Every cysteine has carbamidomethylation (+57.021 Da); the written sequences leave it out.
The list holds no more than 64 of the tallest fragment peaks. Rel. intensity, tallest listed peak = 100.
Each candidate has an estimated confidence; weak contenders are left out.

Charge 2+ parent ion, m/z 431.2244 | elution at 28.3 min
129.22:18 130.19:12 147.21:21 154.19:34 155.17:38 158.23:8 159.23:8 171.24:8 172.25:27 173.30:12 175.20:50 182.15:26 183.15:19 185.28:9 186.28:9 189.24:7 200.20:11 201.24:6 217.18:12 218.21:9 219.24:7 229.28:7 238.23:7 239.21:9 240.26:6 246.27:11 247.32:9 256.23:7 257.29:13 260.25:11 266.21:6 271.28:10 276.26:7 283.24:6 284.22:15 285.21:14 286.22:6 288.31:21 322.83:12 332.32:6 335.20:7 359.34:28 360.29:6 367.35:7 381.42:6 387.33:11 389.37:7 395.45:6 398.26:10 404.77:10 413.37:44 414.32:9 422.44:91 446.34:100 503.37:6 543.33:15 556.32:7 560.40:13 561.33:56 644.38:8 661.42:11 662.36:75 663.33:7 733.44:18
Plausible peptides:
1. QATDSALR, probability 99%
Modifications: none | Precursor mass error: -1.1 ppm | Share of listed intensity explained: 56% | Bonds covered: 7 of 7 | Precursor neutral mass: 860.434 Da
Fragment assignments: 158.23 (y1-NH3), 172.25 (a2), 175.20 (y1), 182.15 (b2-H2O), 200.20 (b2), 271.28 (y2-NH3), 283.24 (b3-H2O), 284.22 (b3-NH3), 288.31 (y2), 359.34 (y3), 360.29 (y3 isotope), 367.35 (y7++), 398.26 (b4-H2O), 422.44 (parent-H2O++), 446.34 (y4), 503.37 (b5), 543.33 (y5-H2O), 556.32 (b6-H2O), 561.33 (y5), 644.38 (y6-H2O), 662.36 (y6), 663.33 (y6 isotope), 733.44 (y7)

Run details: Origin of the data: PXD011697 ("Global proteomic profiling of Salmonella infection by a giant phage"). Taxon: Salmonella phage SPN3US. Recorded for this sample: material: cells; medium: M9CA medium with glucose. The sample was digested using trypsin. For these measurements the instrument was Orbitrap Fusion Lumos. The fragment scans are low resolution (about ±0.5 m/z).